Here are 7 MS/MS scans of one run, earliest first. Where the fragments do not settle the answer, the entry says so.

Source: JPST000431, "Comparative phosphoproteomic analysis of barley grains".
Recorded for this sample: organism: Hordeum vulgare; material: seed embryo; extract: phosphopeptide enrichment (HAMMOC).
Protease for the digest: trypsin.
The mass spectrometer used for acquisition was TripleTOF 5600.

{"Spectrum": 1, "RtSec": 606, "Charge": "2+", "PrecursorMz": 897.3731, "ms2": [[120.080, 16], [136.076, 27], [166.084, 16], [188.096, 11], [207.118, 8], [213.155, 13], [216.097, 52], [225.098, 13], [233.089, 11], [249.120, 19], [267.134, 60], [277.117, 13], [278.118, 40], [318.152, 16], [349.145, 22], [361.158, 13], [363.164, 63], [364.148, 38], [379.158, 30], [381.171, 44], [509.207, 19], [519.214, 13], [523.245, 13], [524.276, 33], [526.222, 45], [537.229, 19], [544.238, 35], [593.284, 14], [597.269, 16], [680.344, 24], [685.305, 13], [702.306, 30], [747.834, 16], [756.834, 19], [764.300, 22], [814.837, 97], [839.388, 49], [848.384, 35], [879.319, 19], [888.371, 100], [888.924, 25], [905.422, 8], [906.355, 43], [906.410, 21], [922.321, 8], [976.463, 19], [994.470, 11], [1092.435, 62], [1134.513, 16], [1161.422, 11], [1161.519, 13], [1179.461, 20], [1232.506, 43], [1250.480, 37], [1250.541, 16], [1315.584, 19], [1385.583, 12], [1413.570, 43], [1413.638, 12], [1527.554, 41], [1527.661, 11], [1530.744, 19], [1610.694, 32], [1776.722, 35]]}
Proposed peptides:
1. VISHSS(ph)SGAGESAYNTF - 50%
2. VISHSSS(ph)GAGESAYNTF - 35%
3. VISHS(ph)SSGAGESAYNTF - 5%
The site of the modification is ambiguous.
Neutral mass: 1792.732 Da
Marked peaks for the leading candidate: [(120.080, "immonium F"), (136.076, "immonium Y"), (166.084, "y1"), (213.155, "b2"), (216.097, "NT internal"), (225.098, "SH internal"), (249.120, "y2-H2O"), (267.134, "y2"), (363.164, "y3-H2O"), (364.148, "y3-NH3"), (379.158, "YNT internal"), (381.171, "y3"), (524.276, "b5"), (526.222, "y4-H2O"), (544.238, "y4"), (597.269, "y5-H2O"), (680.344, "b7-H3PO4"), (702.306, "y6"), (764.300, "b15²⁺"), (814.837, "b16²⁺"), (848.384, "p-H3PO4²⁺"), (888.371, "y8"), (906.355, "b9"), (994.470, "b11-H3PO4"), (1092.435, "b11"), (1179.461, "b12"), (1232.506, "b13-H2O"), (1250.480, "b13"), (1315.584, "b14-H3PO4"), (1413.570, "b14")]

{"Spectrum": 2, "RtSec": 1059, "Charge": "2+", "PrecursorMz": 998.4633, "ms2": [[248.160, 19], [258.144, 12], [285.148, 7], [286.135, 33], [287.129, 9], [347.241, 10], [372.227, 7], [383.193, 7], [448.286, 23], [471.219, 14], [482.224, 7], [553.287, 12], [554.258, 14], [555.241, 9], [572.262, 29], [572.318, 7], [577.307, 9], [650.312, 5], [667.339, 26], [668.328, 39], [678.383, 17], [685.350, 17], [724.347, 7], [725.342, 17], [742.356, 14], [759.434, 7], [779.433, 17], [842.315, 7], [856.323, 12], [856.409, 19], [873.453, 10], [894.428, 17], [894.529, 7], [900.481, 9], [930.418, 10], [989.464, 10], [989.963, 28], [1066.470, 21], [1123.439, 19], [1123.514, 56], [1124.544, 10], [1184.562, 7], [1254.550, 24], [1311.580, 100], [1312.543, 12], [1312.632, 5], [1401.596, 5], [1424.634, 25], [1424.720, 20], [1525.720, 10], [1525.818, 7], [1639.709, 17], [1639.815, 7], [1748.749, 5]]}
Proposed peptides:
1. DAVANTLGMGGDN(deam)TTETVTK - 85%
Bond coverage: 11 of 19 | Neutral mass: 1994.912 Da | Stretches of unproven order: D1-V3, G11-D12, N13-T15, E16-V18, T19-K20
Marked peaks: [(248.160, "y2"), (258.144, "a3"), (286.135, "b3"), (471.219, "b5"), (554.258, "b6-H2O"), (555.241, "b6-NH3"), (572.262, "b6"), (577.307, "y5"), (667.339, "b7-H2O"), (668.328, "b7-NH3"), (685.350, "b7"), (724.347, "b8-H2O"), (725.342, "b8-NH3"), (742.356, "b8"), (894.428, "y8"), (930.418, "b10"), (989.464, "p-H2O²⁺"), (989.963, "p-NH3²⁺"), (1066.470, "y10"), (1123.514, "y11"), (1254.550, "y12"), (1311.580, "y13"), (1401.596, "b15-H2O"), (1424.634, "y14"), (1525.720, "y15"), (1639.709, "y16"), (1748.749, "b18")]

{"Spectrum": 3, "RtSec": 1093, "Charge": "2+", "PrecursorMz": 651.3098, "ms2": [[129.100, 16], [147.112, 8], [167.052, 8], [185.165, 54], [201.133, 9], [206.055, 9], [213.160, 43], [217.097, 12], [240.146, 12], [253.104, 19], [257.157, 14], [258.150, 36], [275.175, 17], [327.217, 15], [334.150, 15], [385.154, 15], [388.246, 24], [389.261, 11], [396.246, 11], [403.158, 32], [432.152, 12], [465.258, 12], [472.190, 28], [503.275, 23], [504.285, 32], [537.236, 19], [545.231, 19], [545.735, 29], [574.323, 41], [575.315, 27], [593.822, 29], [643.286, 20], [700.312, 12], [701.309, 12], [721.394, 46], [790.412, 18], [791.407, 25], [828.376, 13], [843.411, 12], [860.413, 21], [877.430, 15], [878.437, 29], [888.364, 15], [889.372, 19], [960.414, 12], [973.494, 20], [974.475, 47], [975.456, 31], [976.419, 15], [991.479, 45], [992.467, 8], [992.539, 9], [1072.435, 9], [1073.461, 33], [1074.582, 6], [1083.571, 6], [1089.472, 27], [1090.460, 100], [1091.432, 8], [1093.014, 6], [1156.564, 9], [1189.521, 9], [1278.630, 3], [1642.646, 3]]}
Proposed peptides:
1. LVNSS(ph)FADLQK - 75%
2. LVNS(ph)SFADLQK - 25%
The site of the modification is ambiguous.
Neutral mass: 1300.605 Da
Marked peaks for the leading candidate: [(147.112, "y1"), (185.165, "a2"), (213.160, "b2"), (258.150, "y2-NH3"), (275.175, "y2"), (503.275, "y4"), (545.231, "y9²⁺"), (574.323, "y5"), (721.394, "y6"), (790.412, "y7-H3PO4"), (877.430, "y8-H3PO4"), (991.479, "y9-H3PO4"), (1072.435, "y9-NH3"), (1089.472, "y9")]

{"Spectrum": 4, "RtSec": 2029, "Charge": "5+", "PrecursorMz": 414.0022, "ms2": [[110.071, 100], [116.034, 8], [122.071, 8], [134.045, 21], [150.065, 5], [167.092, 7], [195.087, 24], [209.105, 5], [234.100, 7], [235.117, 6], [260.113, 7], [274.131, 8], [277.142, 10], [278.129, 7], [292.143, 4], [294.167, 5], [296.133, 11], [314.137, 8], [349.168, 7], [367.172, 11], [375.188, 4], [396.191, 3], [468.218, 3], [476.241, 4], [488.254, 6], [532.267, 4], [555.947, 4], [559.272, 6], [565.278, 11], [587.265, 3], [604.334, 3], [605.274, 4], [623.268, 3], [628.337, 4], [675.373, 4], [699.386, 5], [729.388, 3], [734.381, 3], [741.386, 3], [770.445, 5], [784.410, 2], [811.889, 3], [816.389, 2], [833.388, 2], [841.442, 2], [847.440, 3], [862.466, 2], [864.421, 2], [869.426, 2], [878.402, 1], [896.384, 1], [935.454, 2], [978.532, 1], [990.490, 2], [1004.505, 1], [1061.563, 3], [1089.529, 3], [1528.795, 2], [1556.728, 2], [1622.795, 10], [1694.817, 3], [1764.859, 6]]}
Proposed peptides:
1. HGTAHTGPHGHHRPAAAAPAD - 85%
Bond coverage: 8 of 20 | Neutral mass: 2064.975 Da | Stretches of unproven order: H1-G2, H5-T6, G7-A16, P19-A20
Marked peaks: [(110.071, "immonium H"), (116.034, "y1-H2O"), (134.045, "y1"), (167.092, "a2"), (195.087, "b2"), (209.105, "AH internal"), (235.117, "PH internal"), (278.129, "b3-H2O"), (294.167, "HR internal"), (296.133, "b3"), (349.168, "b4-H2O"), (367.172, "b4"), (375.188, "y19⁵⁺"), (468.218, "b10-H2O²⁺"), (565.278, "b17³⁺"), (587.265, "b6-H2O"), (605.274, "b6"), (811.889, "b16²⁺"), (878.402, "b9-H2O"), (1622.795, "b16"), (1764.859, "b18")]

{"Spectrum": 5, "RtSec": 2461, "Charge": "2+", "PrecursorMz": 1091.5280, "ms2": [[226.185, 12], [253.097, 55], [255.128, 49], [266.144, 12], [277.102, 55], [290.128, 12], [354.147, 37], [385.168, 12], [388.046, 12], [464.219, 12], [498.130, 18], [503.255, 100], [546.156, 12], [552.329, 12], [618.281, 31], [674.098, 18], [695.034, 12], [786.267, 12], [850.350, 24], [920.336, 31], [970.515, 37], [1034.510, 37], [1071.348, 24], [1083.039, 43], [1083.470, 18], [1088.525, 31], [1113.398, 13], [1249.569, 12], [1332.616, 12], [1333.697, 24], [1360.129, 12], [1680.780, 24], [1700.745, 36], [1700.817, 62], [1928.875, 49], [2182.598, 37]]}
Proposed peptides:
1. DHTKPVQQVLADMTN(deam)GGVDR - 30%
Neutral mass: 2181.041 Da
Marked peaks: [(253.097, "b2"), (464.219, "b4-H2O"), (503.255, "y5"), (618.281, "y6"), (1700.817, "y16")]

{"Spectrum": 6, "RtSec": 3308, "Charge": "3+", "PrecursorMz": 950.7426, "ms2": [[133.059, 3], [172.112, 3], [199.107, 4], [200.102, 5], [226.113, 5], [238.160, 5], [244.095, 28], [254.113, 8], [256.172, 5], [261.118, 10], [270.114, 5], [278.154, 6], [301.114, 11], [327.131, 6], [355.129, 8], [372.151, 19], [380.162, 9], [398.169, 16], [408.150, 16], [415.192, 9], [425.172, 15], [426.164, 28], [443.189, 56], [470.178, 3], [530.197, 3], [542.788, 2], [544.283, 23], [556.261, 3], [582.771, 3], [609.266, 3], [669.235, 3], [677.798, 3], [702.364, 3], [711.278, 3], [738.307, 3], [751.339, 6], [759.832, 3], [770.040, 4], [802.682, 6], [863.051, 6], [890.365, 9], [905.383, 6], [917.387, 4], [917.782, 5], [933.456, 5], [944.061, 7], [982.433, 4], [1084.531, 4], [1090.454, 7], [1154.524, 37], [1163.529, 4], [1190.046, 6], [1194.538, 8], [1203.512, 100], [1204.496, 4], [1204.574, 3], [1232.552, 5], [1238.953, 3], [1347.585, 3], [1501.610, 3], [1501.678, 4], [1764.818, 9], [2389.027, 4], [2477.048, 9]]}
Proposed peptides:
1. AGDQAPESELAYDFGDESVRS(ph)PGSAGR as its M+2 isotope - 80%
2. AGDQAPESELAYDFGDESVRSPGS(ph)AGR as its M+2 isotope - 5%
The site of the modification is ambiguous.
Neutral mass: 2849.206 Da (M+2 peak)
Marked peaks for the leading candidate: [(200.102, "QA internal"), (244.095, "b3"), (301.114, "GDQ internal"), (355.129, "b4-NH3"), (372.151, "b4"), (415.192, "a5"), (425.172, "b5-H2O"), (426.164, "b5-NH3"), (443.189, "b5"), (542.788, "y11-H3PO4²⁺"), (544.283, "y6"), (556.261, "PESEL internal"), (582.771, "y11-H2O²⁺"), (677.798, "y13²⁺"), (711.278, "y7"), (738.307, "b8-H2O"), (751.339, "y14²⁺"), (890.365, "y16²⁺"), (917.387, "y17-NH3²⁺"), (933.456, "y18-H3PO4²⁺"), (944.061, "p-H2O³⁺"), (982.433, "y18²⁺"), (1084.531, "y11-H3PO4"), (1090.454, "y20²⁺"), (1154.524, "y22-H3PO4²⁺"), (1190.046, "y23-H3PO4²⁺"), (1203.512, "y22²⁺"), (1232.552, "b12"), (1347.585, "b13"), (2389.027, "y22-NH3"), (2477.048, "y23")]

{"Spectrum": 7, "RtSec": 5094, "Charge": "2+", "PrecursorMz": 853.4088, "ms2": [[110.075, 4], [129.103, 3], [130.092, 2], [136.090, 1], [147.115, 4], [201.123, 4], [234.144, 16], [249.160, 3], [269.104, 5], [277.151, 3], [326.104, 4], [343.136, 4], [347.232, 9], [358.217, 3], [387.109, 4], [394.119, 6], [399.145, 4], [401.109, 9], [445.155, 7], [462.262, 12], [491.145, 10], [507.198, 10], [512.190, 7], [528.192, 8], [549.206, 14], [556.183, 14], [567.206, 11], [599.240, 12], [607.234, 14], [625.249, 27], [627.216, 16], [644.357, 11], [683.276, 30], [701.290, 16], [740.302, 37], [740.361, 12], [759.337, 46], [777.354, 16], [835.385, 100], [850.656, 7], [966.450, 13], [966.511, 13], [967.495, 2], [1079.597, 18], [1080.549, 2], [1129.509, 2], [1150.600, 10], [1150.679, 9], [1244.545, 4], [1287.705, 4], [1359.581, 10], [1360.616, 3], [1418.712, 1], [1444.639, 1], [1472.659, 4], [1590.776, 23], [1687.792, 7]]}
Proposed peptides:
1. DN(deam)GMHALIIYDDLSK - 95%
Bond coverage: 11 of 14 | Neutral mass: 1704.803 Da | Stretches of unproven order: N2-G3, Y10-D11
Marked peaks: [(129.103, "y1-H2O"), (147.115, "y1"), (201.123, "LS internal"), (234.144, "y2"), (269.104, "MH internal"), (347.232, "y3"), (401.109, "b4-H2O"), (462.262, "y4"), (556.183, "b5"), (627.216, "b6"), (644.357, "y11²⁺"), (740.302, "b7"), (740.361, "y6"), (835.385, "b8-H2O"), (966.511, "y8"), (1079.597, "y9"), (1244.545, "b11"), (1287.705, "y11"), (1359.581, "b12"), (1418.712, "y12"), (1472.659, "b13"), (1590.776, "y14")]